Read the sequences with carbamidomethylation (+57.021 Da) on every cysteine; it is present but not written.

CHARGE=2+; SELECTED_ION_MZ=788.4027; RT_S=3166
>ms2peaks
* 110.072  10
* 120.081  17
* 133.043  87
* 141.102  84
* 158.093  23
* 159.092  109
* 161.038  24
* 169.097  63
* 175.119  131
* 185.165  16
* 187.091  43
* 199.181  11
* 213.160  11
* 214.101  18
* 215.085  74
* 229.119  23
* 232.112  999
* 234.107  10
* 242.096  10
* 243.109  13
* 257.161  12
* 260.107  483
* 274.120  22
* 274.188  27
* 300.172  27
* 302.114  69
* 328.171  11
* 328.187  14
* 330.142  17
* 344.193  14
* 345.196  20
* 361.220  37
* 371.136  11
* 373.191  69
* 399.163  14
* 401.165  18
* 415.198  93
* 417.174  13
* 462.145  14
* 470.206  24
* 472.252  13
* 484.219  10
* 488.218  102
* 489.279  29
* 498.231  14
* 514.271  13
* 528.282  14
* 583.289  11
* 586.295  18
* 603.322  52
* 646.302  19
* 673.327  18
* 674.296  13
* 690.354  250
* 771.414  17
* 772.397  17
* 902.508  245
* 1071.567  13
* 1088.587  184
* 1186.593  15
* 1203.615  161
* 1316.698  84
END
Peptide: CVIDWLVSNQSVR (99%)
Mods: only the fixed ones
Calculated mass: 1574.7875 Da
Error: +2.1 ppm
Intensity explained: 89%
Species: Homo sapiens
Neutral mass: 1574.791 Da
Stretches of unproven order: C1-V2, L6-V7
What each peak is:
mz,ion
133.04,a1
158.09,y1-NH3
159.09,immonium W
175.12,y1
185.17,internal-VI-CO
213.16,internal-VI
229.12,internal-ID
232.11,a2
242.10,b2-H2O
243.11,internal-NQ
257.16,y2-NH3
260.11,b2
274.12,internal-DW-CO
274.19,y2
300.17,internal-WL
302.11,internal-DW
328.19,internal-VID
330.14,internal-SNQ
344.19,y3-NH3
345.20,a3
361.22,y3
373.19,b3
415.20,internal-IDW
417.17,internal-SNQS
470.21,b4-H2O
472.25,y4-NH3
488.22,b4
489.28,y4
514.27,internal-VIDW
528.28,internal-IDWL
586.30,y5-NH3
603.32,y5
646.30,a5
673.33,y6-NH3
674.30,b5
690.35,y6
771.41,y7-H2O
772.40,y7-NH3
902.51,y8
1071.57,y9-NH3
1088.59,y9
1186.59,y10-NH3
1203.62,y10
1316.70,y11

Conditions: The specimen is from Homo sapiens. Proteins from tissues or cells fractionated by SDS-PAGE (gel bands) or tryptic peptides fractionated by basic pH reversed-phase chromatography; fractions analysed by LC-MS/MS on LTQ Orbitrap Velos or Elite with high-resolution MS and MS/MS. Sample details: clinical group: histologically normal; time: adult; material: platelets; extract: basic reversed-phase peptide fractionation; method: basic reversed-phase fractionation, LTQ Orbitrap Velos; fraction: 02. Peptide fragmentation: HCD.